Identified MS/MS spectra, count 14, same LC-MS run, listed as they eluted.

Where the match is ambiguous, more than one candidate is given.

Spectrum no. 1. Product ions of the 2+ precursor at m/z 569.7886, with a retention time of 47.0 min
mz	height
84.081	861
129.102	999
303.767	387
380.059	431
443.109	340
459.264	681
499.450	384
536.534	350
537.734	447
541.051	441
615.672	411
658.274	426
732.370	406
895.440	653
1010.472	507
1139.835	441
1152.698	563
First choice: KDYC(cam)IVGGAR
Match confidence: good
Next best: none in contention
Modified residues: carbamidomethylation on C4; Molecular formula: C48H79N15O15S; Calculated monoisotopic mass: 1137.5601 Da; Mass error: +2.3 ppm; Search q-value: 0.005
Ions assigned: 459.264 is y5; 732.370 is y7; 895.440 is y8; 1010.472 is y9; 84.081 is imm(K-NH3)

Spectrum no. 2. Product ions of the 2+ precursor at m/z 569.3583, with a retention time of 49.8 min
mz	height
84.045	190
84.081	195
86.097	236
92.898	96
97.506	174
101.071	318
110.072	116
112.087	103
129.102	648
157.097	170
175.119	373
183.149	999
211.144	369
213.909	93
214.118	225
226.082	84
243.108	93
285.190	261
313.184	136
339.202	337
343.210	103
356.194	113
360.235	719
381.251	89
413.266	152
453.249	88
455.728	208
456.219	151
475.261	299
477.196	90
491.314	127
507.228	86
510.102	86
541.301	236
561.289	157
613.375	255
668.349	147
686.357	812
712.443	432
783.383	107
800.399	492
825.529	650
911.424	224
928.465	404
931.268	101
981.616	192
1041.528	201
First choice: GVGVIVNKPVR
Match confidence: firm
Next best: none in contention
Modified residues: none; Molecular formula: C51H92N16O13; Calculated monoisotopic mass: 1136.7030 Da; Mass error: -0.8 ppm; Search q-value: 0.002
Ions assigned: 175.119 is y1; 613.375 is y5; 712.443 is y6; 825.529 is y7; 413.266 is y7++; 981.616 is y9; 491.314 is y9++; 157.097 is b2; 214.118 is b3; 313.184 is b4; 129.102 is a2; 285.190 is a4; 84.081 is imm(K-NH3); 86.097 is imm(L/I); 112.087 is imm(R-NH3)

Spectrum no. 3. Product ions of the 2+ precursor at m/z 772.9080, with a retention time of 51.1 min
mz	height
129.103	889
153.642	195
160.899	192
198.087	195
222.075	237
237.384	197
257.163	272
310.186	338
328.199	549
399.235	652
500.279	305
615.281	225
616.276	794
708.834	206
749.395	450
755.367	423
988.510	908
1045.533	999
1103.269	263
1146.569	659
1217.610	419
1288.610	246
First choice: AGKAATGPPVGQEFSK
Match confidence: good
Next best: none in contention
Modified residues: none; Molecular formula: C68H109N19O22; Calculated monoisotopic mass: 1543.7995 Da; Mass error: +1.3 ppm; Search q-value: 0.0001
Ions assigned: 988.510 is y9; 1045.533 is y10; 1146.569 is y11; 1217.610 is y12; 257.163 is b3; 328.199 is b4; 399.235 is b5; 500.279 is b6; 129.103 is y1-H2O; 310.186 is b4-H2O

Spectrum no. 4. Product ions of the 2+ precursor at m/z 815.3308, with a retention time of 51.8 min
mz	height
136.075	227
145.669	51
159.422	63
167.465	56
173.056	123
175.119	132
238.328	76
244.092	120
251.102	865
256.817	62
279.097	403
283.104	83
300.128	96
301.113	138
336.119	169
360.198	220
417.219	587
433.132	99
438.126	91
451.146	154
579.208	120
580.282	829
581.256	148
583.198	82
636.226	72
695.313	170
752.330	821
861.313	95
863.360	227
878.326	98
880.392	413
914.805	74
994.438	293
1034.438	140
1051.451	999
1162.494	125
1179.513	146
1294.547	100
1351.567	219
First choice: DYGDQGNQGDYGGQR
Match confidence: firm
Next best: none in contention
Modified residues: none; Molecular formula: C65H92N22O28; Calculated monoisotopic mass: 1628.6451 Da; Mass error: +1.2 ppm; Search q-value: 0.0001
Ions assigned: 175.119 is y1; 360.198 is y3; 417.219 is y4; 580.282 is y5; 695.313 is y6; 752.330 is y7; 880.392 is y8; 994.438 is y9; 1051.451 is y10; 1179.513 is y11; 1294.547 is y12; 1351.567 is y13; 279.097 is b2; 336.119 is b3; 451.146 is b4; 579.208 is b5; 636.226 is b6; 878.326 is b8; 863.360 is y8-NH3; 1034.438 is y10-NH3; 1162.494 is y11-NH3; 581.256 is y11-H2O++; 433.132 is b4-H2O; 861.313 is b8-NH3; 251.102 is a2; 173.056 is int. GD; 244.092 is int. DQ; 300.128 is int. QGN; 301.113 is int. GDQ; 136.075 is imm(Y)

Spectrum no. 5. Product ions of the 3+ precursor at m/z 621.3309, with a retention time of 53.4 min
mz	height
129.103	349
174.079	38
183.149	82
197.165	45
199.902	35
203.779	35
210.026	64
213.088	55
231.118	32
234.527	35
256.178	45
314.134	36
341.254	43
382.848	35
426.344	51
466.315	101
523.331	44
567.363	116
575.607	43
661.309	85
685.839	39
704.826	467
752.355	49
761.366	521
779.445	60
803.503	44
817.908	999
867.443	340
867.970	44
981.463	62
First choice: KVIISYC(cam)PNRGSPNTR
Match confidence: good
Next best: none in contention
Modified residues: carbamidomethylation on C7; Molecular formula: C79H132N26O24S; Calculated monoisotopic mass: 1860.9629 Da; Mass error: +4.3 ppm; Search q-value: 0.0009
Ions assigned: 661.309 is y11++; 704.826 is y12++; 761.366 is y13++; 817.908 is y14++; 867.443 is y15++; 341.254 is b3; 752.355 is y13-H2O++

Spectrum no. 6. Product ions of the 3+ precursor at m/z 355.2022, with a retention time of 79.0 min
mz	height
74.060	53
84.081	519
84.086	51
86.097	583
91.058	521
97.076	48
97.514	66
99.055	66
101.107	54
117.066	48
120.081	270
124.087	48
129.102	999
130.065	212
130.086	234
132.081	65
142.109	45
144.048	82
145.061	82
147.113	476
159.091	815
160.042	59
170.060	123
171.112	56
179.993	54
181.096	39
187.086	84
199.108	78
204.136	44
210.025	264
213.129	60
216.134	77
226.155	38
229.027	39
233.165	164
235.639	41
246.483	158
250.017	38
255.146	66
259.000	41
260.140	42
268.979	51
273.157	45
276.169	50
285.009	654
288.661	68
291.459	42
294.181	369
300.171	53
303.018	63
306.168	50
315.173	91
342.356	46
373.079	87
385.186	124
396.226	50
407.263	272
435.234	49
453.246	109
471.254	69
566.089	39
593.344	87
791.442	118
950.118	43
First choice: GSKPTWLFK
Match confidence: firm
Next best: none in contention
Modified residues: none; Molecular formula: C52H78N12O12; Calculated monoisotopic mass: 1062.5862 Da; Mass error: -1.4 ppm; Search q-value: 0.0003
Ions assigned: 147.113 is y1; 74.060 is y1++; 294.181 is y2; 407.263 is y3; 204.136 is y3++; 593.344 is y4; 791.442 is y6; 396.226 is y6++; 145.061 is b2; 273.157 is b3; 471.254 is b5; 129.102 is y1-H2O; 130.086 is y1-NH3; 276.169 is y2-H2O; 288.661 is y4-NH3++; 255.146 is b3-H2O; 453.246 is b5-H2O; 117.066 is a2; 171.112 is int. PT-CO; 181.096 is int. PT-H2O; 199.108 is int. PT; 216.134 is int. SK; 226.155 is int. KP; 300.171 is int. WL; 385.186 is int. PTW; 84.081 is imm(K-NH3); 86.097 is imm(L/I); 101.107 is imm(K); 120.081 is imm(F); 159.091 is imm(W)

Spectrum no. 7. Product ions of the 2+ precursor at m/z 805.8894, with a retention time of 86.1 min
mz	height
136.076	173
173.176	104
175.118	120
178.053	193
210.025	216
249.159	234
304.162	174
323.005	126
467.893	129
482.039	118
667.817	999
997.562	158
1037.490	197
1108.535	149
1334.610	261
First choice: YLPEAEAEKFEER
Match confidence: good
Next best: none in contention
Modified residues: none; Molecular formula: C72H107N17O25; Calculated monoisotopic mass: 1609.7624 Da; Mass error: +1.1 ppm; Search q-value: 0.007
Ions assigned: 175.118 is y1; 304.162 is y2; 1037.490 is y8; 1108.535 is y9; 1334.610 is y11; 667.817 is y11++; 249.159 is a2; 136.076 is imm(Y)

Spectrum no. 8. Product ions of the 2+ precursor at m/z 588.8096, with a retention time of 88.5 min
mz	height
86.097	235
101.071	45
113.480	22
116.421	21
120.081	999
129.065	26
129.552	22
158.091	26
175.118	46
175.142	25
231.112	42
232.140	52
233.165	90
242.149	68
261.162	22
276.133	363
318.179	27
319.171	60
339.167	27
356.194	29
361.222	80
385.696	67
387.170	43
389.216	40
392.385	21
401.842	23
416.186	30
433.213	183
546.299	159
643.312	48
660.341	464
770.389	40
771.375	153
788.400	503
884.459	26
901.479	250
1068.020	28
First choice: AGFLQNLNSGR
Match confidence: firm
Next best: none in contention
Modified residues: none; Molecular formula: C50H81N17O16; Calculated monoisotopic mass: 1175.6047 Da; Mass error: -0.1 ppm; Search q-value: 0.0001
Ions assigned: 175.118 is y1; 232.140 is y2; 319.171 is y3; 433.213 is y4; 546.299 is y5; 660.341 is y6; 788.400 is y7; 901.479 is y8; 129.065 is b2; 276.133 is b3; 389.216 is b4; 158.091 is y1-NH3; 416.186 is y4-NH3; 643.312 is y6-NH3; 770.389 is y7-H2O; 771.375 is y7-NH3; 385.696 is y7-H2O++; 884.459 is y8-NH3; 101.071 is a2; 361.222 is a4; 242.149 is int. LQ; 318.179 is int. GFL; 356.194 is int. LQN; 86.097 is imm(L/I); 120.081 is imm(F)

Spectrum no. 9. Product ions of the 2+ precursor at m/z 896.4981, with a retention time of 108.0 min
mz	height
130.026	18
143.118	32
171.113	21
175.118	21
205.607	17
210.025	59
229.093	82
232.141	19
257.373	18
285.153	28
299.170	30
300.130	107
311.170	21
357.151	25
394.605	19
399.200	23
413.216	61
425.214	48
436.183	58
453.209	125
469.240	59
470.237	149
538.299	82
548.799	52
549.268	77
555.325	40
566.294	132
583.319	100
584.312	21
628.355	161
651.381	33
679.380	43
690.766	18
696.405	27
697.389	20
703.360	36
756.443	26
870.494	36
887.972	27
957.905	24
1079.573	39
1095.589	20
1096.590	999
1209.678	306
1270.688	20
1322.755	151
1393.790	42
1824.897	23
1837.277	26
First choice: GINNALLPENKPWLGR
Match confidence: firm
Next best: none in contention
Modified residues: none; Molecular formula: C81H130N24O22; Calculated monoisotopic mass: 1790.9792 Da; Mass error: +1.4 ppm; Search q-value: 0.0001
Ions assigned: 175.118 is y1; 232.141 is y2; 628.355 is y5; 756.443 is y6; 870.494 is y7; 1096.590 is y9; 548.799 is y9++; 1209.678 is y10; 1322.755 is y11; 1393.790 is y12; 697.389 is y12++; 171.113 is b2; 285.153 is b3; 399.200 is b4; 470.237 is b5; 583.319 is b6; 696.405 is b7; 1079.573 is y9-NH3; 453.209 is b5-NH3; 566.294 is b6-NH3; 679.380 is b7-NH3; 143.118 is a2; 555.325 is a6; 887.972 is precursor-NH3++; 229.093 is int. NN; 299.170 is int. NAL; 300.130 is int. NNA; 413.216 is int. INNA; 469.240 is int. PENK

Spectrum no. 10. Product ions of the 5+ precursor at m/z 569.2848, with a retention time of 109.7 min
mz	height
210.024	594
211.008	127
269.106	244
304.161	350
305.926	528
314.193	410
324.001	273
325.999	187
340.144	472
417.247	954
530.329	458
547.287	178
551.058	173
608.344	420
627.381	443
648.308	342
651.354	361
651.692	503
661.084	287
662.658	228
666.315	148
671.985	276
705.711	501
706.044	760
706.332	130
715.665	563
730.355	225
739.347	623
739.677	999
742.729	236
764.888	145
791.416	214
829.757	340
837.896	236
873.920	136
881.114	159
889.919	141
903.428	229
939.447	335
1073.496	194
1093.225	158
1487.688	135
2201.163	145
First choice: AMHMEQYEALRQRELEEAPLIER
Match confidence: good
Next best: none in contention
Modified residues: none; Molecular formula: C121H196N36O39S2; Calculated monoisotopic mass: 2841.3902 Da; Mass error: -0.9 ppm; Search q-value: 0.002
Ions assigned: 304.161 is y2; 417.247 is y3; 530.329 is y4; 627.381 is y5; 314.193 is y5++; 608.344 is y15+++; 651.354 is y16+++; 705.711 is y17+++; 791.416 is y19+++; 340.144 is b3; 715.665 is b17+++; 739.347 is b18+++; 651.692 is y16+++ 13C; 706.044 is y17+++ 13C; 739.677 is b18+++ 13C

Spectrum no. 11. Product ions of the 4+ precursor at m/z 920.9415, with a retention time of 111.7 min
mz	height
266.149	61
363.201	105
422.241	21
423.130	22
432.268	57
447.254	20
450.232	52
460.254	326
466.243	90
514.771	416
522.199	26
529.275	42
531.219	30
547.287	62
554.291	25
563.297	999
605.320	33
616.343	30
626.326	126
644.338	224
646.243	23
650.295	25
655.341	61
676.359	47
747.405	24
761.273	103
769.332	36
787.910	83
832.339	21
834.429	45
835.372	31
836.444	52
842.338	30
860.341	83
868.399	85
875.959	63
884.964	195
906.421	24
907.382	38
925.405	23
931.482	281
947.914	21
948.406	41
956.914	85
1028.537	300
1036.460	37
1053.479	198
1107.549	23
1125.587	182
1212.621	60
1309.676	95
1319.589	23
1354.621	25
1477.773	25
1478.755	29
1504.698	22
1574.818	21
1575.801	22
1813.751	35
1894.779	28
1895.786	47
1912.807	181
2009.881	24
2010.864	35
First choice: FAKC(cam)DFVGQPGFNDDDVPPPPAPSPPPSAASAAASAK
Match confidence: firm
Next best: none in contention
Modified residues: carbamidomethylation on C4; Molecular formula: C164H242N42O53S; Calculated monoisotopic mass: 3679.7253 Da; Mass error: +3.1 ppm; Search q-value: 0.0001
Ions assigned: 447.254 is y5; 605.320 is y7; 676.359 is y8; 747.405 is y9; 834.429 is y10; 931.482 is y11; 466.243 is y11++; 1028.537 is y12; 514.771 is y12++; 1125.587 is y13; 563.297 is y13++; 1212.621 is y14; 1309.676 is y15; 655.341 is y15++; 1477.773 is y17; 1574.818 is y18; 787.910 is y18++; 836.444 is y19++; 884.964 is y20++; 769.332 is b6; 868.399 is b7; 1053.479 is b9; 1354.621 is b12; 1813.751 is b16; 907.382 is b16++; 1912.807 is b17; 956.914 is b17++; 2009.881 is b18; 554.291 is y13-H2O++; 875.959 is y20-H2O++; 1036.460 is b9-NH3; 1894.779 is b17-H2O; 1895.786 is b17-NH3; 947.914 is b17-H2O++; 948.406 is b17-NH3++; 266.149 is int. PPA; 363.201 is int. PPPA; 423.130 is int. C(cam)DF; 450.232 is int. PPAPS; 460.254 is int. PPPPA; 522.199 is int. C(cam)DFV; 531.219 is int. PGFND; 547.287 is int. PPPAPS; 646.243 is int. PGFNDD

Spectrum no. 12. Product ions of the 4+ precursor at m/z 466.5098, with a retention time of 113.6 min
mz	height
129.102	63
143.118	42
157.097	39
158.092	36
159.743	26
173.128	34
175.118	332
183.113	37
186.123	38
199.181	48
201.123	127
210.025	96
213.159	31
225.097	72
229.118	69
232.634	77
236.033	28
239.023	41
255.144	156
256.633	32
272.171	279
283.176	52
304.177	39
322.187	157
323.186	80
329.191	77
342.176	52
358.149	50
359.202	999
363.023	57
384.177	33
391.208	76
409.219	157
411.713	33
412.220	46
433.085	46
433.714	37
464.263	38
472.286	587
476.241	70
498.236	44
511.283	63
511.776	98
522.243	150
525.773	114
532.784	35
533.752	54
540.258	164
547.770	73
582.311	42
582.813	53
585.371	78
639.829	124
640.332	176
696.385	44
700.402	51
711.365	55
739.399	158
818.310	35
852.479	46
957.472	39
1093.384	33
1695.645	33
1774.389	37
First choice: ALHSMPGKEVLDLISPR
Match confidence: firm
Next best: none in contention
Modified residues: none; Molecular formula: C82H139N23O24S; Calculated monoisotopic mass: 1862.0084 Da; Mass error: +0.9 ppm; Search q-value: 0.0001
Ions assigned: 175.118 is y1; 272.171 is y2; 359.202 is y3; 472.286 is y4; 585.371 is y5; 700.402 is y6; 322.187 is b3; 409.219 is b4; 540.258 is b5; 411.713 is b8++; 476.241 is b9++; 525.773 is b10++; 582.311 is b11++; 639.829 is b12++; 158.092 is y1-NH3; 255.144 is y2-NH3; 342.176 is y3-NH3; 304.177 is b3-H2O; 391.208 is b4-H2O; 522.243 is b5-H2O; 173.128 is int. IS-CO; 183.113 is int. IS-H2O; 186.123 is int. GK; 201.123 is int. IS; 213.159 is int. VL; 225.097 is int. HS; 229.118 is int. EV; 283.176 is int. PGK; 412.220 is int. PGKE; 511.283 is int. PGKEV; 582.813 is b11++ 13C; 640.332 is b12++ 13C

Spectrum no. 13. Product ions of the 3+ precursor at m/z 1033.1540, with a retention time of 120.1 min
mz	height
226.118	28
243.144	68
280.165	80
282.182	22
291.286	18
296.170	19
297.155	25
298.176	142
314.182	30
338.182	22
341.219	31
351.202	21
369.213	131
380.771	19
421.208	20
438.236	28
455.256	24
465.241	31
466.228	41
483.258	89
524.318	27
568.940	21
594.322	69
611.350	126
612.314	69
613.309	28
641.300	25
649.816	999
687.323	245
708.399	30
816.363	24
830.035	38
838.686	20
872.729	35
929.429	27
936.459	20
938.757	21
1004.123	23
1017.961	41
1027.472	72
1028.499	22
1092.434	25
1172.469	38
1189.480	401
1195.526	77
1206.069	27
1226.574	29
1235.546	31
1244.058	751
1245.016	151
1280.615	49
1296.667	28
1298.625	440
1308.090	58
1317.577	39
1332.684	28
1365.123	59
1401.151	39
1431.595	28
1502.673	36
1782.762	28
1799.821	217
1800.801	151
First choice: SPLANKPPEEYGNTWDPRSGVDWYYR
Match confidence: good
Next best: none in contention
Modified residues: none; Molecular formula: C141H197N37O43; Calculated monoisotopic mass: 3096.4366 Da; Mass error: +1.2 ppm; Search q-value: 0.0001
Ions assigned: 338.182 is y2; 687.323 is y4; 1298.625 is y10; 649.816 is y10++; 1017.961 is y16++; 1195.526 is y19++; 1244.058 is y20++; 1308.090 is y21++; 1365.123 is y22++; 298.176 is b3; 369.213 is b4; 483.258 is b5; 611.350 is b6; 708.399 is b7; 1799.821 is b16; 1206.069 is b22++; 1280.615 is y10-H2O; 641.300 is y10-NH3++; 1235.546 is y20-NH3++; 280.165 is b3-H2O; 351.202 is b4-H2O; 465.241 is b5-H2O; 466.228 is b5-NH3; 594.322 is b6-NH3; 341.219 is a4; 1027.472 is precursor-NH3+++; 243.144 is int. NK; 282.182 is int. PLA; 314.182 is int. ANK; 524.318 is int. PLANK; 612.314 is int. PRSGVD

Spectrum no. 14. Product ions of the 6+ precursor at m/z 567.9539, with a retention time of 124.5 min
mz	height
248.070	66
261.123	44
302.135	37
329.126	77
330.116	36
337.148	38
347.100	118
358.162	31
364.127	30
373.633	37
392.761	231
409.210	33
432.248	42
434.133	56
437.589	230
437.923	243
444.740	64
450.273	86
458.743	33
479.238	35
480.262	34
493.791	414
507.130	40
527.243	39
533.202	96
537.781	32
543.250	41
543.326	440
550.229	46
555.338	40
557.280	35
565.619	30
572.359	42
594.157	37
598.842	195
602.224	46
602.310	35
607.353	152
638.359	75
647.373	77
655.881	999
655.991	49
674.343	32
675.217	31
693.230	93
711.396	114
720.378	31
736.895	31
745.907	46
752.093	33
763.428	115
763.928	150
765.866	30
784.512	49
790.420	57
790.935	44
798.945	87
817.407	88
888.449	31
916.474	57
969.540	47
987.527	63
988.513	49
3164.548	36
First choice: VSC(cam)ADC(cam)PTPYAKDLEVASQPQVSDVLAVARR
Match confidence: good
Next best: none in contention
Modified residues: carbamidomethylation on C3 and carbamidomethylation on C6; Molecular formula: C144H236N42O49S2; Calculated monoisotopic mass: 3401.6708 Da; Mass error: +2.6 ppm; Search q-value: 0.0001
Ions assigned: 572.359 is y5; 784.512 is y7; 392.761 is y7++; 450.273 is y8++; 493.791 is y9++; 543.326 is y10++; 607.353 is y11++; 655.881 is y12++; 437.589 is y12+++; 763.428 is y14++; 798.945 is y15++; 969.540 is y18++; 533.202 is b5; 693.230 is b6; 555.338 is y5-NH3; 598.842 is y11-NH3++; 647.373 is y12-NH3++; 711.396 is y13-NH3++; 329.126 is b3-H2O; 675.217 is b6-H2O; 248.070 is int. SC(cam); 261.123 is int. PY; 302.135 is int. VSD; 347.100 is int. C(cam)AD; 358.162 is int. DLE; 434.133 is int. SC(cam)AD; 507.130 is int. C(cam)ADC(cam); 527.243 is int. PQVSD; 437.923 is y12+++ 13C; 763.928 is y14++ 13C

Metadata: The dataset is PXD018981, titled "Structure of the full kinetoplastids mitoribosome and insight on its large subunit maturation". Species in the dataset: Leishmania tarentolae and Trypanosoma cruzi cruzi. Protein digestion was performed with trypsin. The instrument in this experiment was Q Exactive.